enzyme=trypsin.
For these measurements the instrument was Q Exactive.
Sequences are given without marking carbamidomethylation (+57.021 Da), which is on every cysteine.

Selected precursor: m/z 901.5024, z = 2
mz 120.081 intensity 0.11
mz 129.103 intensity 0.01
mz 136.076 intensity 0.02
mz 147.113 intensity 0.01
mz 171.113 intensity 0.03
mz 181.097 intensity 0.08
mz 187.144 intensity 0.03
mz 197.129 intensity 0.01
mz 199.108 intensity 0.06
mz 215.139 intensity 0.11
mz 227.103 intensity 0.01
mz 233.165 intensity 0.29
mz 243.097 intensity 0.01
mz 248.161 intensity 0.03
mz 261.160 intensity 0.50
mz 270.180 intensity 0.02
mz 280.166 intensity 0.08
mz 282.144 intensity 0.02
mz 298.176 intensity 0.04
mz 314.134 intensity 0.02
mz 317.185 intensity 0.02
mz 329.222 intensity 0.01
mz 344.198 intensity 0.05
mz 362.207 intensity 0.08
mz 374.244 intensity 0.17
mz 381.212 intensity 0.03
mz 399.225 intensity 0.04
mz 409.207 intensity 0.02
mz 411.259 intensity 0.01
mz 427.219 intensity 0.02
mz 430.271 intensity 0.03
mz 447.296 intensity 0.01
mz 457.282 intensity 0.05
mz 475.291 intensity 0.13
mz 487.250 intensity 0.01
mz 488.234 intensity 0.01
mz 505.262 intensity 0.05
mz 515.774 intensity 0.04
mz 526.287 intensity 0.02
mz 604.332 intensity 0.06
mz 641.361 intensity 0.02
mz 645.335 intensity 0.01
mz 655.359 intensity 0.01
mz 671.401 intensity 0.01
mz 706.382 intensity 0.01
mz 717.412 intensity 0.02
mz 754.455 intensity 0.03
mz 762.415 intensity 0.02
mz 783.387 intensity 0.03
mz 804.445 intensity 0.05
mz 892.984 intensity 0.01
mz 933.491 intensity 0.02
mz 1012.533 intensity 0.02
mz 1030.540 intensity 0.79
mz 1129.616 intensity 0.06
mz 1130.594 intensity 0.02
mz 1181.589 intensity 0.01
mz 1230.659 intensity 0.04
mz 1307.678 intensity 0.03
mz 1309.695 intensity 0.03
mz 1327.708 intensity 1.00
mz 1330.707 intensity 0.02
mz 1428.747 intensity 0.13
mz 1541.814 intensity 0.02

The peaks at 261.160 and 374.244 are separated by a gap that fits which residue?
Measured gap 113.084 versus residue mass 113.084: a match to leucine or isoleucine (L/I).

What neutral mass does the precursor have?
It comes to 1800.990 Da, via (m/z − 1.00728) × 2.

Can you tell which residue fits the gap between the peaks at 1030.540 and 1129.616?
Observed 99.076, residue mass 99.068, matched to valine (V).

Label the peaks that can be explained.
ion	m/z
y12	1327.708
y9	1030.540
b2	261.160
a2	233.165
b3	374.244
b4	475.291
y13	1428.747
int(LT)	215.139
immonium F	120.081
int(TP-H2O)	181.097
int(FLT)	362.207
int(PTV-H2O)	280.166
y5	604.332
int(TP)	199.108
y10	1129.616
y7	804.445
b4-H2O	457.282
y4	505.262
int(FLT-H2O)	344.198
y11	1230.659
int(PTV)	298.176
int(TPTV)	399.225
y9++	515.774
y12-H2O	1309.695
y2	248.161
b7-H2O	754.455
int(TP-CO)	171.113
int(LT-CO)	187.144
y14-H2O++	762.415
y6	717.412
y8	933.491
int(PESIV)	526.287
y9-H2O	1012.533
int(TVPE)	427.219
int(PES)	314.134
a4	447.296
int(VP)	197.129
y4-NH3	488.234
int(PE)	227.103
y1-H2O	129.103
y1	147.113
parent-NH3++	892.984
y12-H2O++	655.359
y4-H2O	487.250

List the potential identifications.
IFLTPTVPESIVQETK
Posterior probability: 0.99
Other contenders: none found

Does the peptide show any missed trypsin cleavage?
The peptide contains none.